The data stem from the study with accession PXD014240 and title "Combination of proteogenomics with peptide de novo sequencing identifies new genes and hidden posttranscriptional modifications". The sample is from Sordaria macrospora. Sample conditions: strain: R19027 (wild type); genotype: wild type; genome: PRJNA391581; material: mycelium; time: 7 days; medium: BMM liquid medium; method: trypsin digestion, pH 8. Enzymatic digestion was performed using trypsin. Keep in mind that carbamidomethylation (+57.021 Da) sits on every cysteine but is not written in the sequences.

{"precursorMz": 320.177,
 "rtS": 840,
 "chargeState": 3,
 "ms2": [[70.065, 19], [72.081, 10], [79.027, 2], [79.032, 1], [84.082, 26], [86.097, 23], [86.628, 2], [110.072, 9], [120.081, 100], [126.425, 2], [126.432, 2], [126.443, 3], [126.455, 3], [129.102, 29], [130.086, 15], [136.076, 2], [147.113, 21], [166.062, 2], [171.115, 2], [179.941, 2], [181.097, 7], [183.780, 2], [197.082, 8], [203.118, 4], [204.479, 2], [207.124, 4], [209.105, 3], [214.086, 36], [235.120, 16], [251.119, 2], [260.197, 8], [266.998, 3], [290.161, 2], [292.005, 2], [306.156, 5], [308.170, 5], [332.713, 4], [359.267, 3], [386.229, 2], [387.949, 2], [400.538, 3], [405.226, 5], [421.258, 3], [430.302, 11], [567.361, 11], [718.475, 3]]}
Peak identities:
147.113,y1 +K
260.197,y2 +L
359.267,y3 +V
430.302,y4 +A
567.361,y5 +H
332.713,y6++ +P
129.102,y1-H2O
130.086,y1-NH3
207.124,internal-PH-CO
209.105,internal-HA
235.120,internal-PH
306.156,internal-PHA
308.170,internal-HAV
405.226,internal-PHAV
421.258,internal-HAVL
70.065,immonium P
72.081,immonium V
84.082,immonium K-NH3
86.097,immonium L/I
110.072,immonium H
120.081,immonium F
Leading candidate: FM(ox)PHAVLK - almost certain, 99%
PTMs: oxidation on M2
Theoretical neutral mass: 957.5106 Da
Explained intensity: 77%
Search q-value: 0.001
Neutral mass: 957.509 Da
Order not shown by the fragments: F1-M2